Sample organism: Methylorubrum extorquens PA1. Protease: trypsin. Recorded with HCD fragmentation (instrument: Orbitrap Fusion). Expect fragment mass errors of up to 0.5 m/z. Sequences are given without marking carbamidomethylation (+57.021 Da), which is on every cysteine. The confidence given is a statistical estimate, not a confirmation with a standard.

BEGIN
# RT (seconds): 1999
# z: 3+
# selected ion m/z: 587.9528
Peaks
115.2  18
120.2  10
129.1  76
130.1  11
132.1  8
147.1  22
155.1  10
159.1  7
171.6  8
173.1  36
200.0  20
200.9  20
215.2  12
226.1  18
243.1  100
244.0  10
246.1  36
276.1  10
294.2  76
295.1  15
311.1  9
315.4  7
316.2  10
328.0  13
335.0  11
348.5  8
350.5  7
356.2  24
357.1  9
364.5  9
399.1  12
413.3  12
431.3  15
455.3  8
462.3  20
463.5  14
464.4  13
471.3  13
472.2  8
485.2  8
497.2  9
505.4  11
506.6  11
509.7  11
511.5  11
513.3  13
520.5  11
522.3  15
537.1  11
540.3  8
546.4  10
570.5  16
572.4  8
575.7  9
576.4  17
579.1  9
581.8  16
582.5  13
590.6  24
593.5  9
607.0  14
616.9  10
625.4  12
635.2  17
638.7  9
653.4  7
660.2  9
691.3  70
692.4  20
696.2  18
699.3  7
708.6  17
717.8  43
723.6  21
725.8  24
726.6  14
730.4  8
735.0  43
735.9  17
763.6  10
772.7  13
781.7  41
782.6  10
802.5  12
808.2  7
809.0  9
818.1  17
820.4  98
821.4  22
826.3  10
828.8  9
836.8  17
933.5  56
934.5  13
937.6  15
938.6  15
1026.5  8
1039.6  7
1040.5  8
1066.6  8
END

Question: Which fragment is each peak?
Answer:
294.2	y2
129.1	y1-H2O
717.8	y11^2+
735.0	b12^2+
781.7	y12^2+
173.1	a2
147.1	y1
200.9	b2
696.2	b6
937.6	y7
413.3	b7^2+
537.1	y4
520.5	b9^2+
120.2	immonium F
276.1	y2-H2O or b7^3+
348.5	b6^2+
1066.6	y8
159.1	immonium W
1039.6	b9

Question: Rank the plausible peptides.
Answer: AEKDDHETIWKDFK [almost certain, 99%]

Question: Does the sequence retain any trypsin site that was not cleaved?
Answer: 2 (after K3 and K11).